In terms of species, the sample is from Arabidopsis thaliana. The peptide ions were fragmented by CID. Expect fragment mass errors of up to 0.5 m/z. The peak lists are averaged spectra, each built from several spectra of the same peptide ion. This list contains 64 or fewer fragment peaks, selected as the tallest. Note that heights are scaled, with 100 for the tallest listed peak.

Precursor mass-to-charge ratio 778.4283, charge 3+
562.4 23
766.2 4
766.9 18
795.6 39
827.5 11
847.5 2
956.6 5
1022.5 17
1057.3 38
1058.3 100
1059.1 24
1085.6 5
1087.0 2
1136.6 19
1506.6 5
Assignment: [iTRAQ8plex]-LMEC[Carbamidomethyl]LAILEETFQK[iTRAQ8plex]
Assignment confidence: probable, 90%
Modified residues: an iTRAQ 8-plex tag on the N-terminus, carbamidomethylation on C4 and an iTRAQ 8-plex tag on K14
Calculated mass: 2332.2632 Da
Explained intensity: 34%
Cleavages seen: 4 of 13
Protein match: Glutathione S-transferase U13 (GSTU13, Q9FUS6)
Peak identities:
* 795.6 = b11-H2O++
* 562.4 = y2-NH3
* 1022.5 = b6
* 827.5 = y4
* 956.6 = y5
* 1506.6 = b10
* 1085.6 = y6